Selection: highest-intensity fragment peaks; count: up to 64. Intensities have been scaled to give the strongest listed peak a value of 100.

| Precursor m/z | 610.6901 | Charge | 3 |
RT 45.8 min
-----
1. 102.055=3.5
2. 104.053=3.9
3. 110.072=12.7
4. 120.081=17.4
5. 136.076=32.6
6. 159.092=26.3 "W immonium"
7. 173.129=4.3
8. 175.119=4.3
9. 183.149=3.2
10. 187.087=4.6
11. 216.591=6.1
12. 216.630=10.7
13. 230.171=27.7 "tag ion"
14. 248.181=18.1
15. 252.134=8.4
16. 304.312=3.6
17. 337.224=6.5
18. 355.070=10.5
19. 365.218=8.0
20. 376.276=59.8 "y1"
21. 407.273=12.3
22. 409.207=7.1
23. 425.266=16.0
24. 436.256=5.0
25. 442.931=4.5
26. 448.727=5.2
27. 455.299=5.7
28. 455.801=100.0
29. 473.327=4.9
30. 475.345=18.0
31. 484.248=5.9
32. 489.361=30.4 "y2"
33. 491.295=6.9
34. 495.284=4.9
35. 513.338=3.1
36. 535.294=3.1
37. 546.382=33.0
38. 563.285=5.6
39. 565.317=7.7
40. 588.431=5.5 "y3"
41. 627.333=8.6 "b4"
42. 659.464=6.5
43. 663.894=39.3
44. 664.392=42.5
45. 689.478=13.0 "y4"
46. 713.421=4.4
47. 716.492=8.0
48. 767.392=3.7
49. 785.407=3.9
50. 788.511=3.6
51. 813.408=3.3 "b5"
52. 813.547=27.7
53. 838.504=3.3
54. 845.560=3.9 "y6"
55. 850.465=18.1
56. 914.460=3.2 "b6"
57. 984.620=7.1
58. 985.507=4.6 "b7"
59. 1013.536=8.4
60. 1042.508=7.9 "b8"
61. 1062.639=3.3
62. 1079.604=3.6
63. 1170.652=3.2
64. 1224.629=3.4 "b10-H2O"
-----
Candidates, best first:
  [TMT6plex]-DGPQWTAGVTVLK[TMT6plex] (99%)
Elemental formula: C78[13C]8H138N18[15N]2O23; Precursor mass error: +1.7 ppm; Backbone bonds with an ion: 9 of 12; Source protein: Cation-independent mannose-6-phosphate receptor (Igf2r, G3V824); Protein positions: 1433-1445; Organism: Rattus norvegicus; Observed mass: 1829.048 Da

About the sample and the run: Species sampled: Rattus norvegicus. Recorded for this sample: material: adenohypophysis; multiplexed conditions: negative control and GnRH (gonadorelin) treated. The digest was prepared with trypsin. Acquired on Q Exactive HF with HCD.